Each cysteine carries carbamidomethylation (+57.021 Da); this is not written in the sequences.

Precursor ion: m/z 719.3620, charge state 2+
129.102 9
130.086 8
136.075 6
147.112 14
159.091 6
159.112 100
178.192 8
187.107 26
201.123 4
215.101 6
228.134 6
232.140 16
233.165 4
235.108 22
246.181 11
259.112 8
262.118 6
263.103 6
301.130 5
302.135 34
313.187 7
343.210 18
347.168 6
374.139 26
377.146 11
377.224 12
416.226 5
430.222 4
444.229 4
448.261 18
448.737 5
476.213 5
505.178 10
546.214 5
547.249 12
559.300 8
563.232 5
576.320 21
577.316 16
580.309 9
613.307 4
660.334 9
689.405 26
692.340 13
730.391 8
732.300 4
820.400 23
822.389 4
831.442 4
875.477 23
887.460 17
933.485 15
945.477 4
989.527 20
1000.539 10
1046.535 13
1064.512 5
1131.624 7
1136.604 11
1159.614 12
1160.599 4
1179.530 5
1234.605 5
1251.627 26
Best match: SVDFNWLQAMVK, probability 0.99
Elemental formula: C66H100N16O18S | Theoretical neutral mass: 1436.7122 Da | Matched intensity: 59% | Bond coverage: 10 of 11 | Protein: Lactosylceramide alpha-2,3-sialyltransferase (ST3GAL5, Q9UNP4) | Stretches of unproven order: S1-V2
Fragment annotation:
y1: 147.112
y2: 246.181
y3: 377.224
y4: 448.261
y5: 576.320
y6: 689.405
y7: 875.477
y8: 989.527
y9: 1136.604
y10: 1251.627
b2: 187.107
b3: 302.135
y1-H2O: 129.102
y1-NH3: 130.086
y5-NH3: 559.300
y10-NH3: 1234.605
b5-NH3: 546.214
b6-NH3: 732.300
a2: 159.112
int. VD: 215.101
int. DF-CO: 235.108
int. FN: 262.118
int. DF: 263.103
int. NW: 301.130
int. LQA: 313.187
int. DFN: 377.146
int. LQAM: 444.229
int. VDFN: 476.213
imm W: 159.091

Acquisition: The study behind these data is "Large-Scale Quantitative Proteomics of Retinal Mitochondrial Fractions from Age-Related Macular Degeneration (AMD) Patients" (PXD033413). The sample was obtained from Homo sapiens. The sample: material: retinal pigment epithelium, organelle-enriched fraction; clinical group: no AMD (Minnesota Grading System stage 1). Protease: trypsin. The measurements were made on Orbitrap Fusion Lumos.